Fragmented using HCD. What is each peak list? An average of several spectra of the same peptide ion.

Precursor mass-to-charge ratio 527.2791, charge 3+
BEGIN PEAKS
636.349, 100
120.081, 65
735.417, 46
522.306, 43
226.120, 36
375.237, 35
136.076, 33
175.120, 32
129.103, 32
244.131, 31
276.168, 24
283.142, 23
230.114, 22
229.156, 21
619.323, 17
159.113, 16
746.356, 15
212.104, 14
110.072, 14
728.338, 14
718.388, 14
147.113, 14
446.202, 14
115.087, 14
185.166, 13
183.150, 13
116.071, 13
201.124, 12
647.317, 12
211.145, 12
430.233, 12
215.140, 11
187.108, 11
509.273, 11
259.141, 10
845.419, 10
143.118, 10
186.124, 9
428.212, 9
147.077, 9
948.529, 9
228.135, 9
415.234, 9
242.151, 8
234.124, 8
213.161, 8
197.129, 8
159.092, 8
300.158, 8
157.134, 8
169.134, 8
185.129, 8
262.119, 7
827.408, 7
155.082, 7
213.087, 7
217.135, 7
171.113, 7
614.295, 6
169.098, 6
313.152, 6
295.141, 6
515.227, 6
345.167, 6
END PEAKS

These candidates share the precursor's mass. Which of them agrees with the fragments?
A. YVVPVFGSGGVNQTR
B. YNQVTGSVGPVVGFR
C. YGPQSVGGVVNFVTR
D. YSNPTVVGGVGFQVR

Answer C: YGPQSVGGVVNFVTR. Series b and y, matched ions: 2 for A, 1 for B, 10 for C and 1 for D.

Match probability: 0.99
Ions assigned:
120.081,imm F
136.076,imm Y
155.082,GP internal
159.113,SV-CO internal
169.098,SV-H2O internal
175.120,y1
187.108,SV internal
201.124,VT internal
226.120,PQ internal
234.124,NF-CO internal
244.131,SVG internal
259.141,y2-NH3
262.119,NF internal
276.168,y2
283.142,GPQ internal
295.141,PQS-H2O internal
313.152,PQS internal
375.237,y3
446.202,b4
515.227,b5-H2O
522.306,y4
614.295,b6-H2O
619.323,y5-NH3
636.349,y5
718.388,y6-NH3
728.338,b8-H2O
735.417,y6
746.356,b8
827.408,b9-H2O
845.419,b9
948.529,y9